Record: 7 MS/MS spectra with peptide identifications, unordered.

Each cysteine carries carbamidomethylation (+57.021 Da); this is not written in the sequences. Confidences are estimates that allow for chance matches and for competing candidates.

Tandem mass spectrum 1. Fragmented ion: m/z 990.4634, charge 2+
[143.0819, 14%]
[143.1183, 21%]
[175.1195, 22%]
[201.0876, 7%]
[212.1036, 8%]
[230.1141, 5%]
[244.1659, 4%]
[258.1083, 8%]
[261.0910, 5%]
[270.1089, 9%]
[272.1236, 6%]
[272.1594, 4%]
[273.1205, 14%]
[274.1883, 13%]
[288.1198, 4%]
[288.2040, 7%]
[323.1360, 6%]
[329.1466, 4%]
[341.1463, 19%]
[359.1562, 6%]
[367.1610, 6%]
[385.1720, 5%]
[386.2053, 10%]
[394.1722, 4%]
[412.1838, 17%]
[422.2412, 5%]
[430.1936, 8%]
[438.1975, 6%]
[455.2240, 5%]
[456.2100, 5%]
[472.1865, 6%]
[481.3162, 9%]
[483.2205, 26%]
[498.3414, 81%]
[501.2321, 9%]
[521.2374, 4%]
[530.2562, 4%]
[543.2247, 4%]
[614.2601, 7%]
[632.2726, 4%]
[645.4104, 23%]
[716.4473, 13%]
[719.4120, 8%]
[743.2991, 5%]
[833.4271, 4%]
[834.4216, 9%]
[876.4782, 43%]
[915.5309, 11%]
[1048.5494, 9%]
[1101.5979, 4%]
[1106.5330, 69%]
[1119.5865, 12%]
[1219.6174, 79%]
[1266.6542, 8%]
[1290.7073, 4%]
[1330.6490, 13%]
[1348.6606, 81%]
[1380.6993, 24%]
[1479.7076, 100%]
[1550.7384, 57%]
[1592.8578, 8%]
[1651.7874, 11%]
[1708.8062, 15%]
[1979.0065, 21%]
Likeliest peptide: AAEGTAMELDDCAFPLLR [99%]
Protein's organism: Streptomyces rimosus
Annotation: 175.1195 y1; 288.2040 y2; 498.3414 y4; 645.4104 y5; 716.4473 y6; 876.4782 y7; 1106.5330 y9; 1219.6174 y10; 1348.6606 y11; 1479.7076 y12; 1550.7384 y13; 1651.7874 y14; 1708.8062 y15; 143.0819 b2; 272.1236 b3; 329.1466 b4; 430.1936 b5; 501.2321 b6; 632.2726 b7; 481.3162 y4-NH3; 1330.6490 y11-H2O; 412.1838 b5-H2O; 483.2205 b6-H2O; 614.2601 b7-H2O; 743.2991 b8-H2O; 201.0876 internal-AE; 212.1036 internal-GTA-H2O; 230.1141 internal-GTA; 258.1083 internal-AEG; 261.0910 internal-ME; 270.1089 internal-EGT-H2O; 288.1198 internal-EGT; 359.1562 internal-AEGT

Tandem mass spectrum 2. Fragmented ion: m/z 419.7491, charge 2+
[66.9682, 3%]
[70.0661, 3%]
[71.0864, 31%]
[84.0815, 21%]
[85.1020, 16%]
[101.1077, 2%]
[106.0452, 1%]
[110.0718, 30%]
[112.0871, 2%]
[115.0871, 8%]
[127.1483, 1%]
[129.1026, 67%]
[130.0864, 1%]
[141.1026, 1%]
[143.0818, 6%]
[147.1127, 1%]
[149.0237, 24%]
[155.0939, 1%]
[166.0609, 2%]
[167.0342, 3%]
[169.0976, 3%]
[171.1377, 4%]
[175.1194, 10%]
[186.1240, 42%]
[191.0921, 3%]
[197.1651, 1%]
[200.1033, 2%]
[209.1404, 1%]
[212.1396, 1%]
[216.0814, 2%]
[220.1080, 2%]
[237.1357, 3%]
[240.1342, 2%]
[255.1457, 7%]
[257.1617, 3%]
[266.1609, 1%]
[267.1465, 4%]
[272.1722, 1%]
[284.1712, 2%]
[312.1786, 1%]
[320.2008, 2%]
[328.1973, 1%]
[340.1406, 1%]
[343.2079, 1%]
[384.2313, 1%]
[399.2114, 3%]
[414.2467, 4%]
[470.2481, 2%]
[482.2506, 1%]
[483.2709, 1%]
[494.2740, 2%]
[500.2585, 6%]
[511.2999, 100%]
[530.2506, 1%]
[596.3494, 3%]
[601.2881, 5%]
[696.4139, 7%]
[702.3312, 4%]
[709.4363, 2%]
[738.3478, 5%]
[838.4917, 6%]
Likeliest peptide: AAGKPAAPR [99%]
Protein's organism: Streptomyces rimosus
Annotation: 175.1194 y1; 272.1722 y2; 343.2079 y3; 414.2467 y4; 511.2999 y5; 320.2008 y6^2; 696.4139 y7; 384.2313 y8^2; 143.0818 b2; 200.1033 b3; 328.1973 b4; 255.1457 y2-NH3; 494.2740 y5-NH3; 240.1342 b6-NH3^2; 115.0871 a2; 838.4917 p; 257.1617 internal-AGK; 70.0661 Imm-P; 84.0815 Imm-K-NH3; 101.1077 Imm-K; 112.0871 Imm-R-NH3

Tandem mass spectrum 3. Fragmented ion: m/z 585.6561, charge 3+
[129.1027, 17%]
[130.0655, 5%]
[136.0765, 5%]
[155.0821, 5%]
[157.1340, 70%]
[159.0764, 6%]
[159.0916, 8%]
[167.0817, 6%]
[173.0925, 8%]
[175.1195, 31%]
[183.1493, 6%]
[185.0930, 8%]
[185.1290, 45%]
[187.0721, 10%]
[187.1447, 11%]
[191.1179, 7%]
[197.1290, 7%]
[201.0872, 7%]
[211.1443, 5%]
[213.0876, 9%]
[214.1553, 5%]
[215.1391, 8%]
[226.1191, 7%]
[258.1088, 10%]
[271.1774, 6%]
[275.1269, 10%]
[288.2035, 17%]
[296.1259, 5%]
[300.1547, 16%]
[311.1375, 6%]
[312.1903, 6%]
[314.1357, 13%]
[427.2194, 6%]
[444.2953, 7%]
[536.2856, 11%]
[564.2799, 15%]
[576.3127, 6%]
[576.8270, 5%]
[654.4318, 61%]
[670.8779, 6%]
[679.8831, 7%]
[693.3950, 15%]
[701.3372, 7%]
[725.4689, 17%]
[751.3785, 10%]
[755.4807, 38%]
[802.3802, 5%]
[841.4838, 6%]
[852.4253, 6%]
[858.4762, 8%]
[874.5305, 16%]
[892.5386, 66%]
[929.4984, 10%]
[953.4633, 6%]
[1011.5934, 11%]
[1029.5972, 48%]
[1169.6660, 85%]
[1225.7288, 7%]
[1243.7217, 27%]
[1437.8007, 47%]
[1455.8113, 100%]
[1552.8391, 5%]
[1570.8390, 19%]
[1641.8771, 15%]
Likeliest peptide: LADPDTLHHTPIGVLR [99%]
Protein's organism: Streptomyces rimosus
Annotation: 175.1195 y1; 288.2035 y2; 444.2953 y4; 654.4318 y6; 755.4807 y7; 892.5386 y8; 1029.5972 y9; 1243.7217 y11; 679.8831 y12^2; 1455.8113 y13; 1570.8390 y14; 1641.8771 y15; 185.1290 b2; 300.1547 b3; 271.1774 y2-NH3; 874.5305 y8-H2O; 1011.5934 y9-H2O; 1225.7288 y11-H2O; 670.8779 y12-H2O^2; 1437.8007 y13-H2O; 1552.8391 y14-H2O; 157.1340 a2; 159.0764 internal-AD-CO; 183.1493 internal-PI-CO; 185.0930 internal-DP-CO; 187.0721 internal-AD; 187.1447 internal-TL-CO; 197.1290 internal-TL-H2O; 211.1443 internal-PI; 213.0876 internal-DP; 215.1391 internal-TL; 275.1269 internal-HH; 296.1259 internal-PDT-H2O; 312.1903 internal-TPI; 314.1357 internal-PDT; 427.2194 internal-PDTL; 564.2799 internal-PDTLH; 701.3372 internal-PDTLHH

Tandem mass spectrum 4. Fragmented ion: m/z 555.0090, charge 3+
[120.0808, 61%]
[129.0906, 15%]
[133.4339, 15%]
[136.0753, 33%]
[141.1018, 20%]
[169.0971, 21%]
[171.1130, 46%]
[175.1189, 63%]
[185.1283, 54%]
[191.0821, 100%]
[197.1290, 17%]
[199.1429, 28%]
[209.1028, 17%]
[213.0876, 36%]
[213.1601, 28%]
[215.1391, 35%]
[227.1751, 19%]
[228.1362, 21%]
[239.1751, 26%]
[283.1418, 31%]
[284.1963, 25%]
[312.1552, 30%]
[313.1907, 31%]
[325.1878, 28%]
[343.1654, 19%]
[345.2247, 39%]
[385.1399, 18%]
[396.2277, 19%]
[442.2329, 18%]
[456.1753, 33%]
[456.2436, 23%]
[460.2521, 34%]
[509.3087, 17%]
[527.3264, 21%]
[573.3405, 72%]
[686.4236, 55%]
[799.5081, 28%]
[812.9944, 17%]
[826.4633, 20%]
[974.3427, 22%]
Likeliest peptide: LGGLIPALEIILDAVR [99%]
Protein's organism: Streptomyces rimosus
Annotation: 175.1189 y1; 345.2247 y3; 460.2521 y4; 573.3405 y5; 686.4236 y6; 799.5081 y7; 171.1130 b2; 228.1362 b3; 284.1963 internal-GLI

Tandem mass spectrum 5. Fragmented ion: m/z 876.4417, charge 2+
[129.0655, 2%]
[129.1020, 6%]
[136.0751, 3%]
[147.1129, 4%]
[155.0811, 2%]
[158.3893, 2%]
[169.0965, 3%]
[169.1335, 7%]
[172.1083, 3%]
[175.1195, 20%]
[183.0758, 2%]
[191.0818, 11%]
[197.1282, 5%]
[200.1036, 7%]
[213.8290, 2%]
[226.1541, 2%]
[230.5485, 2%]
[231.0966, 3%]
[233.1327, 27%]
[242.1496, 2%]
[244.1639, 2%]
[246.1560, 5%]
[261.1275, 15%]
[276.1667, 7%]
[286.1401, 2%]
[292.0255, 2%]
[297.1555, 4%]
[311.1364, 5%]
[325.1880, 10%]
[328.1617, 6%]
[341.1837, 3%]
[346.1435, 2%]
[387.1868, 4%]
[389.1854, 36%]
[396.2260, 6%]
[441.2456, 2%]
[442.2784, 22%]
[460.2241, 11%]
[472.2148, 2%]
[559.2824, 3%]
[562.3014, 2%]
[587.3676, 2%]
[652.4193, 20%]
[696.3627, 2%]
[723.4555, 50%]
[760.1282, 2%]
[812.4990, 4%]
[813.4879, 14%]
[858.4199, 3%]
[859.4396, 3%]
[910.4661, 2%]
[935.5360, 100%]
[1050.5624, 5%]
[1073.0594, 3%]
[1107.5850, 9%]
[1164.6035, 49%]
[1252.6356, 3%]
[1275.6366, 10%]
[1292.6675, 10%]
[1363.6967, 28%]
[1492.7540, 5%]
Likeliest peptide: M(+15.99)IQAQGGDPDAPLPVAR [99%]
Protein's organism: Streptomyces rimosus
Annotation: 175.1195 y1; 246.1560 y2; 442.2784 y4; 652.4193 y6; 723.4555 y7; 935.5360 y9; 1050.5624 y10; 1107.5850 y11; 1164.6035 y12; 1292.6675 y13; 1363.6967 y14; 261.1275 b2; 389.1854 b3; 460.2241 b4; 1275.6366 y13-NH3; 197.1282 b2-CH4SO; 325.1880 b3-CH4SO; 396.2260 b4-CH4SO; 233.1327 a2; 169.0965 internal-AP; 172.1083 internal-QA-CO; 200.1036 internal-QA; 242.1496 internal-IQ; 328.1617 internal-QAQ; 441.2456 internal-IQAQ

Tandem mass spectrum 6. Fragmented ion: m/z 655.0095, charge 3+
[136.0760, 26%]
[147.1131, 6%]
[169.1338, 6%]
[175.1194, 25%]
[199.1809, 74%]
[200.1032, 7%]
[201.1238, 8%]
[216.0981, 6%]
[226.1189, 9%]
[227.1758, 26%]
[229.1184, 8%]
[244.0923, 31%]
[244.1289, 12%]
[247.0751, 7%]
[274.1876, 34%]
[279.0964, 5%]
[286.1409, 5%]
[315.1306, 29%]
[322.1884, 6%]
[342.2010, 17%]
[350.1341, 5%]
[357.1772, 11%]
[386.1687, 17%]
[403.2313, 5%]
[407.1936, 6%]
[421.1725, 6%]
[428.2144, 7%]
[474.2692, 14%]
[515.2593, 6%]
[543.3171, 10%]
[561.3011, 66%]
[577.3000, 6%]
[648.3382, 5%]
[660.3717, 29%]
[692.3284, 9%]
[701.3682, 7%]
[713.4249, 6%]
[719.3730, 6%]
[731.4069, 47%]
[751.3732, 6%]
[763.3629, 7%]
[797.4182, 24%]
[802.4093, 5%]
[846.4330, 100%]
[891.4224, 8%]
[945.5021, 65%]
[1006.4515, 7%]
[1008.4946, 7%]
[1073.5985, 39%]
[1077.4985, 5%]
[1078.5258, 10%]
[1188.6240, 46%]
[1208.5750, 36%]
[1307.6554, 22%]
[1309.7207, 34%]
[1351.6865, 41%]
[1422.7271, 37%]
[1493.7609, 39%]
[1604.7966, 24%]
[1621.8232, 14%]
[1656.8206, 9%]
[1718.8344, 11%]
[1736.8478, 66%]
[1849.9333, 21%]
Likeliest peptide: LLDQAAYDKVDAVSAEVR [99%]
Protein's organism: Streptomyces rimosus
Annotation: 175.1194 y1; 274.1876 y2; 403.2313 y3; 474.2692 y4; 561.3011 y5; 660.3717 y6; 731.4069 y7; 846.4330 y8; 945.5021 y9; 1073.5985 y10; 1188.6240 y11; 1351.6865 y12; 1422.7271 y13; 1493.7609 y14; 1621.8232 y15; 1736.8478 y16; 1849.9333 y17; 227.1758 b2; 342.2010 b3; 1604.7966 y15-NH3; 802.4093 y15-H2O^2; 1718.8344 y16-H2O; 199.1809 a2; 200.1032 internal-QA; 201.1238 internal-LD-CO; 216.0981 internal-DQ-CO; 229.1184 internal-LD; 244.0923 internal-DQ; 244.1289 internal-DK; 279.0964 internal-YD; 286.1409 internal-VDA; 315.1306 internal-DQA; 350.1341 internal-AYD; 357.1772 internal-LDQ; 386.1687 internal-DQAA; 407.1936 internal-YDK; 421.1725 internal-AAYD; 428.2144 internal-LDQA; 136.0760 Imm-Y

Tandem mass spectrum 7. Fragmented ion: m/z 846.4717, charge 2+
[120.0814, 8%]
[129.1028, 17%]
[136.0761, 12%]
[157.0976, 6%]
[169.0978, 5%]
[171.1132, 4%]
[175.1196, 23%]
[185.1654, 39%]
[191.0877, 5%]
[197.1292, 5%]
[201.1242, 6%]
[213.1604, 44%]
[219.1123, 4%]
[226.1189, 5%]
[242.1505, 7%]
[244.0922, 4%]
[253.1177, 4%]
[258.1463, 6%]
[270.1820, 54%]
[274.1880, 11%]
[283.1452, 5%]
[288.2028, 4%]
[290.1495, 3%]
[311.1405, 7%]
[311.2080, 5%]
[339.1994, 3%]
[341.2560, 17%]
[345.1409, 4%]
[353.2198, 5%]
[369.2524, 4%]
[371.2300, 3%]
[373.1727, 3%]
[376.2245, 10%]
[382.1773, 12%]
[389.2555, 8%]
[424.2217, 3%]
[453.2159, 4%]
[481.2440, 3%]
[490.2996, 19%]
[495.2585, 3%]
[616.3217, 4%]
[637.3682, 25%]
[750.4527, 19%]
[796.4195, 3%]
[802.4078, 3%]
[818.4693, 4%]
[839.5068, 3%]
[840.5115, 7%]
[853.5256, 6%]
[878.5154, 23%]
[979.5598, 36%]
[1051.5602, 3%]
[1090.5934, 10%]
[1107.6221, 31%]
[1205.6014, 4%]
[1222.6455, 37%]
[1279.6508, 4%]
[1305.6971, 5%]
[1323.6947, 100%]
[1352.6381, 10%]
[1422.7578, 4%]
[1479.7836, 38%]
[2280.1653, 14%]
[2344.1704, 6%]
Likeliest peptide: VLGVTDQTQLFTTIR [99%]
Protein's organism: Streptomyces rimosus
Annotation: 175.1196 y1; 288.2028 y2; 389.2555 y3; 490.2996 y4; 637.3682 y5; 750.4527 y6; 878.5154 y7; 979.5598 y8; 1107.6221 y9; 1222.6455 y10; 1323.6947 y11; 1422.7578 y12; 1479.7836 y13; 213.1604 b2; 270.1820 b3; 369.2524 b4; 1090.5934 y9-NH3; 796.4195 b8-H2O; 185.1654 a2; 341.2560 a4; 129.1028 internal-GV-CO; 157.0976 internal-GV; 171.1132 internal-LG; 201.1242 internal-VT; 242.1505 internal-QL; 244.0922 internal-DQ; 258.1463 internal-GVT; 345.1409 internal-TDQ; 371.2300 internal-LGVT; 373.1727 internal-GVTD; 120.0814 Imm-F

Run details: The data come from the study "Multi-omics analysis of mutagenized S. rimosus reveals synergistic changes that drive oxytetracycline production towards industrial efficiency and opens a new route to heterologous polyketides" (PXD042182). Organism of origin: Streptomyces rimosus subsp. rimosus. For digestion, trypsin was used. The mass spectrometer was Q Exactive HF. Fragments with a clear isotope pattern were recalculated as singly charged ions.